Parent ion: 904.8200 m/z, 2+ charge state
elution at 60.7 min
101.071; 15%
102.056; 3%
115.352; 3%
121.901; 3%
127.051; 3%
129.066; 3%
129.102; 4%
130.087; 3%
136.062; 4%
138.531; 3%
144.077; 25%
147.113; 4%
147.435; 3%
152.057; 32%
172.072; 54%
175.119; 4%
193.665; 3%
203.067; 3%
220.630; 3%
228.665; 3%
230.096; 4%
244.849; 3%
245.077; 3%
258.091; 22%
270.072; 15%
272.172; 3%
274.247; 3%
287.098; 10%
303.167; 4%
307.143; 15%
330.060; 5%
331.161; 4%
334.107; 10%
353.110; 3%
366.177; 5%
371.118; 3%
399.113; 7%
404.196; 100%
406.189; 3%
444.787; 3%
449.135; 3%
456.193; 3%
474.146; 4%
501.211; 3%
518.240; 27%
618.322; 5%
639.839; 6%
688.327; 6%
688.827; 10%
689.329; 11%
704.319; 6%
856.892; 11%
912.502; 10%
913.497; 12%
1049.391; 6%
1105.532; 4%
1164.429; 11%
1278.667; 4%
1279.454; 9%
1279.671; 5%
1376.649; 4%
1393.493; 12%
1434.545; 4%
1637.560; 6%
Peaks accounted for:
404.196  y3
172.072  b1
518.240  y4
144.077  a1
258.091  internal PC(cam)
270.072  b2-NH3
101.071  imm. Q
307.143  y2
1393.493  y11
1164.429  y9
287.098  b2
1279.454  y10
399.113  b3-NH3
704.319  y5
1637.560  y13
1049.391  y8
129.102  y1-H2O
230.096  internal PC(cam)-CO
147.113  y1
474.146  internal DEND
501.211  y4-NH3
130.087  y1-NH3
245.077  internal DE
102.056  imm. E
Candidate: (carb)-QDENDDDDDWNPC(cam)K
How sure: 99%
Modifications: carbamylation on the N-terminus and carbamidomethylation on C13
Chemical formula: C70H97N21O34S
Intensity explained: 63%
Bonds covered: 11 of 13
Source protein: Importin subunit beta-1 (KPNB1, Q14974)
Species: Homo sapiens
Residues whose order the peaks leave open: none

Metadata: Taxonomy: Homo sapiens. Sample details: method: Q Exactive. Proteolysis was carried out with trypsin. The method of fragmentation was HCD.